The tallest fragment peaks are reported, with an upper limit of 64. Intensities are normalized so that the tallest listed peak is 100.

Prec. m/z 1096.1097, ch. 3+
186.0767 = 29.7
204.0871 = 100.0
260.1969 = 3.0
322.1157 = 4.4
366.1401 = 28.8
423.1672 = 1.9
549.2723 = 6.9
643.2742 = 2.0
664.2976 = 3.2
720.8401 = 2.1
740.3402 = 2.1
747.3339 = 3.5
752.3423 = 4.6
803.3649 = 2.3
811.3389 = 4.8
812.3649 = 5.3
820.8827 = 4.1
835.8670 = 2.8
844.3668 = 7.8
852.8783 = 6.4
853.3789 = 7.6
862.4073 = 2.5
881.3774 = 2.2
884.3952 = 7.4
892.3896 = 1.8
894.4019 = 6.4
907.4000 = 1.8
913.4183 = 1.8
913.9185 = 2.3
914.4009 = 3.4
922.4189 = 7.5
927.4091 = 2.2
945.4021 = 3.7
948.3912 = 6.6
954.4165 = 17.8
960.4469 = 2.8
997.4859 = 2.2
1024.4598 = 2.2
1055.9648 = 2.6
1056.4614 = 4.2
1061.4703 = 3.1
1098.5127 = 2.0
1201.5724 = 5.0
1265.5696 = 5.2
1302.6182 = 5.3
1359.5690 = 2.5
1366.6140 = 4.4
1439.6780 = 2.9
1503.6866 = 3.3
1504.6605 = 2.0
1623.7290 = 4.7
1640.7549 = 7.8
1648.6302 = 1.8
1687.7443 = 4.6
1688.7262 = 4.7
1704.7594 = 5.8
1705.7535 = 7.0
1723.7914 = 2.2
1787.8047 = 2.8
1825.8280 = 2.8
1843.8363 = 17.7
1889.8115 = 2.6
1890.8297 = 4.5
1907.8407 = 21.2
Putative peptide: SN(+1581.56)HTGFLHM(+15.99)DC(+57.02)EIK
Est. probability: 0.90
Formula: C131H208N24O69S2; Calculated mass: 3285.2946 Da; Precursor mass error: +3.8 ppm; Explained intensity: 71%; Bonds covered: 9 of 13; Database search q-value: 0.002; Protein: Inactive rhomboid protein 2 (RHBDF2, Q6PJF5); Residues: 583-596; Species: Homo sapiens; Precursor neutral mass: 3285.307 Da; Residues the ladder does not order: S1-N2, G5-F6, C11-E12, I13-K14
Fragment assignments:
186.0767 oxonium HexNAc-H2O
204.0871 oxonium HexNAc
260.1969 y2+
322.1157 b3-NH3+
366.1401 oxonium HexHexNAc
423.1672 b4-NH3+
549.2723 y4+
664.2976 y5+
740.3402 b7-NH3+
747.3339 y6-CH4SO+
752.3423 y12++
811.3389 y6+
852.8783 Y0++
853.3789 Y0++ isotope
884.3952 y7-CH4SO+
948.3912 y7+
954.4165 Y1++
997.4859 y8-CH4SO+
1055.9648 Y2++
1056.4614 Y2++ isotope
1061.4703 y8+
1201.5724 y10-CH4SO+
1265.5696 y10+
1302.6182 y11-CH4SO+
1366.6140 y11+
1439.6780 y12-CH4SO+
1503.6866 y12+
1704.7594 Y0+
1705.7535 Y0+ isotope
1907.8407 Y1+

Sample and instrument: This sample is of Homo sapiens origin. Experimental condition: material: cells (anti-HA immunoprecipitate); genotype: HA-iRhom2 wild type; treatment: GFP control; medium: DMEM high glucose with 10% FBS; extract: anti-HA pull-down, on-bead tryptic digest. Protease: trypsin. Instrument used: Q Exactive. Fragmentation used: HCD.